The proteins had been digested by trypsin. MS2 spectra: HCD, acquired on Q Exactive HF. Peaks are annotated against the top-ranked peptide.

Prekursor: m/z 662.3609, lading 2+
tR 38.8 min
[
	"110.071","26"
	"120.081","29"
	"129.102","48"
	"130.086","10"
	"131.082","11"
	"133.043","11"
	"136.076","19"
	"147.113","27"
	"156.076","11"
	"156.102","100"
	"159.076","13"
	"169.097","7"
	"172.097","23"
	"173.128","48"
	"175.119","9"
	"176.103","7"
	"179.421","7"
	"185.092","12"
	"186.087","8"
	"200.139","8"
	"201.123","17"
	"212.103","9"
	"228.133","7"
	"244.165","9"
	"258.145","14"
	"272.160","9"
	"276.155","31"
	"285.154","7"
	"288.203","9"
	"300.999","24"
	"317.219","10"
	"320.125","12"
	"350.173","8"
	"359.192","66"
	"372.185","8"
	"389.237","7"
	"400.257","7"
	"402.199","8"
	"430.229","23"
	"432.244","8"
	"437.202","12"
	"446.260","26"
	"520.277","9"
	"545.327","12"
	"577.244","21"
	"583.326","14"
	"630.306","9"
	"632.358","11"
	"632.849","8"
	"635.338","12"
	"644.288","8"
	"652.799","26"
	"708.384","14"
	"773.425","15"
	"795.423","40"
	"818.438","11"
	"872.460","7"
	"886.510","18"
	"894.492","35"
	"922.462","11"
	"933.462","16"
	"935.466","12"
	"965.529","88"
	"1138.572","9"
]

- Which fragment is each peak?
  276.16 = y2 +KE; 389.24 = y3 +L; 446.26 = y4 +G; 545.33 = y5 +V; 795.42 = y7 +SY; 894.49 = y8 +V; 965.53 = y9 +A; 583.33 = y10++ +K(+72.02); 159.08 = b2 +TG; 359.19 = b3 +K(+72.02); 430.23 = b4 +A; 258.15 = y2-H2O; 131.08 = a2; 350.17 = int(VSY); 136.08 = imm. Y

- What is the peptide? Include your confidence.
  TGK(+72.02)AVSYVGLKE
Certainty: 90%

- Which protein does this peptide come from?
  Copper transport protein ATOX1 (LOC113206807, A0A6J1SJX9, Frankliniella occidentalis), residues 63 to 74.

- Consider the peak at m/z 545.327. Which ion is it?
  Identity of m/z 545.327: y5 - the last 5 residues (VGLKE), charge 1+.

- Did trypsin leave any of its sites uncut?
  missed=1; after K11.